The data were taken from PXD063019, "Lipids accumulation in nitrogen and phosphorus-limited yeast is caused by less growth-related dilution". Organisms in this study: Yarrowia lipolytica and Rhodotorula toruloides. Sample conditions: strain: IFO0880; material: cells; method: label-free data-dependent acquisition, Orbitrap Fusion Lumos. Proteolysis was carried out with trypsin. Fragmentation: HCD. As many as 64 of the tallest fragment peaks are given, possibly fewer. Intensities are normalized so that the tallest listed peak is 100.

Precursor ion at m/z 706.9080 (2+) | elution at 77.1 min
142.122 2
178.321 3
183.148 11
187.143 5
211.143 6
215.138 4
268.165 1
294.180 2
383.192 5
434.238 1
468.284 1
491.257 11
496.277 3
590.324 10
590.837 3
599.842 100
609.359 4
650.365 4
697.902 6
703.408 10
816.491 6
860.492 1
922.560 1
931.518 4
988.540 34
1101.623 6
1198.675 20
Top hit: LTPIGDLLVGSTAR - 0.99
Molecular formula: C62H109N17O20 | Monoisotopic mass: 1411.8035 Da | Error: -1.4 ppm | Explained intensity: 97% | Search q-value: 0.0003 | Neutral mass: 1411.801 Da | Residues the ladder does not order: S11-R14
What each peak is: 434.24 = y4, 491.26 = y5, 590.32 = y6, 703.41 = y7, 816.49 = y8, 931.52 = y9, 988.54 = y10, 1101.62 = y11, 1198.68 = y12, 599.84 = y12^2+, 650.37 = y13^2+, 215.14 = b2, 922.56 = b9, 590.84 = y12-H2O^2+, 294.18 = b3-H2O, 187.14 = a2, 697.90 = precursor-H2O^2+, 183.15 = internal-PI-CO, 211.14 = internal-PI, 268.17 = internal-PIG, 383.19 = internal-PIGD, 496.28 = internal-PIGDL, 609.36 = internal-PIGDLL